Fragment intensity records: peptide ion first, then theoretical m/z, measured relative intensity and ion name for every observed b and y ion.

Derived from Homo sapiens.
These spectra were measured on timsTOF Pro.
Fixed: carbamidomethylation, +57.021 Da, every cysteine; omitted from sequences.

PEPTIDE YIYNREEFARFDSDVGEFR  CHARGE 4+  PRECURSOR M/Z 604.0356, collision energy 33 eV
277.155 56 b2
322.187 100 y2
508.251 40 y4
723.344 54 y12²⁺
809.379 36 y7
852.387 43 y14²⁺
903.908 58 b14²⁺
924.406 36 y8

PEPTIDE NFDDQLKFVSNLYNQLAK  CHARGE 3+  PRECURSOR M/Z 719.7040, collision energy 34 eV
262.119 21 b2
331.234 90 y3
459.293 41 y4
573.336 25 y5
620.231 8 b5
712.898 100 y12²⁺
736.399 74 y6
849.483 40 y7
890.983 96 y15²⁺
948.497 75 y16²⁺
963.526 53 y8
1008.479 40 b8
1050.558 76 y9
1107.547 49 b9
1296.695 52 y11

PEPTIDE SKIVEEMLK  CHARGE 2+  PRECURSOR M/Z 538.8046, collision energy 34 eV
260.197 88 y2
329.218 69 b3
391.237 100 y3
428.287 88 b4
520.280 43 y4
649.323 65 y5
686.372 76 b6
748.391 19 y6
817.412 85 b7
861.475 19 y7

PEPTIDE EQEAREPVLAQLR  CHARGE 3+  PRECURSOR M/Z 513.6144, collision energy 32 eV
307.648 68 b5²⁺
416.262 79 y3
487.299 100 y4
576.846 79 y10²⁺
600.383 64 y5
614.289 28 b5
641.367 55 y11²⁺
699.451 23 y6
743.332 35 b6
796.504 33 y7

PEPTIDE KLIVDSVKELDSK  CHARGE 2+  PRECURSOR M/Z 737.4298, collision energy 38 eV
234.145 74 y2
355.270 64 b3
454.339 54 b4
569.366 47 b5
591.298 51 y5
656.398 53 b6
719.393 100 y6
818.462 34 y7
883.561 23 b8
905.494 58 y8
1012.604 26 b9
1020.521 38 y9
1119.589 45 y10
1125.688 45 b10
1232.673 30 y11
1240.715 57 b11

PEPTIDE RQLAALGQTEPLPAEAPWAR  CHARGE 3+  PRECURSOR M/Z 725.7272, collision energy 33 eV
398.251 59 b3
449.233 56 y8²⁺
469.288 46 b4
470.272 30 b9²⁺
529.288 58 y4
534.793 39 b10²⁺
540.325 25 b5
554.301 45 y10²⁺
583.320 55 b11²⁺
600.325 36 y5
653.409 31 b6
669.346 40 y12²⁺
710.431 28 b7
729.368 35 y6
800.405 42 y7
838.489 53 b8
897.458 100 y8
939.537 30 b9
1010.542 47 y9
1068.580 42 b10
1107.595 40 y10
1278.716 26 b12

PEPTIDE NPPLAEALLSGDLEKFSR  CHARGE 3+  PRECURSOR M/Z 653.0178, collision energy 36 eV
519.764 93 y9²⁺
537.314 70 y4
576.306 79 y10²⁺
666.357 61 y5
668.367 8 y12²⁺
693.357 10 b7
768.407 100 y14²⁺
779.441 44 y6
873.475 82 y16²⁺
894.468 87 y7
951.489 56 y8
1038.521 57 y9
1063.578 8 b11
1151.605 32 y10
1264.690 25 y11
1335.727 49 y12

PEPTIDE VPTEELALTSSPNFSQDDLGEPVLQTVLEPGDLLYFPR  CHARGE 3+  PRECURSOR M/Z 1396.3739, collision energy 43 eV
272.172 92 y2
419.240 75 y3
582.303 46 y4
669.345 66 b6
695.388 43 y5
740.383 61 b7
824.441 32 y14²⁺
853.467 89 b8
954.514 100 b9
979.043 94 y17²⁺
1041.546 61 b10
1043.565 61 y18²⁺
1077.573 47 y9
1128.578 90 b11
1206.615 34 y10

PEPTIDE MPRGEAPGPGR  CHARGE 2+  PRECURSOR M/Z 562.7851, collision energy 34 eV
329.193 100 y3
442.223 90 b4
683.347 86 y7
740.369 79 y8
796.377 62 b8

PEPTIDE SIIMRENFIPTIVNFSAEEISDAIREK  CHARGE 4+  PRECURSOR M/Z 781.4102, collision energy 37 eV
366.206 70 y6²⁺
422.721 39 b7²⁺
496.255 83 b8²⁺
545.341 28 y4
552.797 53 b9²⁺
601.349 37 b5
616.378 51 y5
630.825 61 y11²⁺
674.341 88 y12²⁺
731.405 26 y6
804.897 62 y14²⁺
818.437 30 y7
844.435 24 b7
854.431 46 y15²⁺
910.973 100 y16²⁺
931.521 50 y8
961.497 77 y17²⁺
991.503 85 b8
1010.023 72 y18²⁺
1060.563 60 y9
1104.587 27 b9
1189.606 23 y10
1261.642 49 y22²⁺
1347.675 5 y12

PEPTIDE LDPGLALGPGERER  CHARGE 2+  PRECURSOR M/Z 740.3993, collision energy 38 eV
460.263 56 y3
567.314 76 b6
589.305 69 y4
743.379 100 y6
800.401 30 y7
913.485 49 y8
984.522 48 y9

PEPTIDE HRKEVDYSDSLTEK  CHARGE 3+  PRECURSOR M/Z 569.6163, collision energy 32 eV
377.203 81 y3
383.204 7 b6²⁺
422.262 51 b3
464.735 83 b7²⁺
508.251 7 b8²⁺
551.305 72 b4
577.319 46 y5
609.281 50 b10²⁺
650.373 35 b5
665.823 77 b11²⁺
692.346 44 y6
779.378 42 y7
785.391 100 y13²⁺

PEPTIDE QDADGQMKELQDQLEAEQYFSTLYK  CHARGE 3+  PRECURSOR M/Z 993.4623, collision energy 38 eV
315.130 53 b3
423.260 74 y3
430.157 100 b4
524.308 95 y4
611.340 79 y5
615.237 64 b6
744.325 64 b13²⁺
746.277 37 b7
800.867 74 b14²⁺
810.401 64 y13²⁺
865.388 43 b15²⁺
921.472 30 y7
931.944 46 y15²⁺
965.428 40 b17²⁺
988.486 57 y16²⁺
1003.415 39 b9
1029.458 57 b18²⁺
1049.530 44 y8
1178.573 39 y9
1249.610 27 y10
1378.652 57 y11

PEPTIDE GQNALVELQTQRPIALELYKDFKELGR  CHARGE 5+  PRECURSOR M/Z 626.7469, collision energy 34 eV
345.224 100 y3
496.780 68 y8²⁺
578.311 57 y9²⁺
699.375 63 y11²⁺
749.430 63 y6
825.446 50 b8
864.457 46 y7
896.504 37 y15²⁺
992.552 45 y8
1038.584 38 y17²⁺
1155.616 48 y9
1510.826 19 y12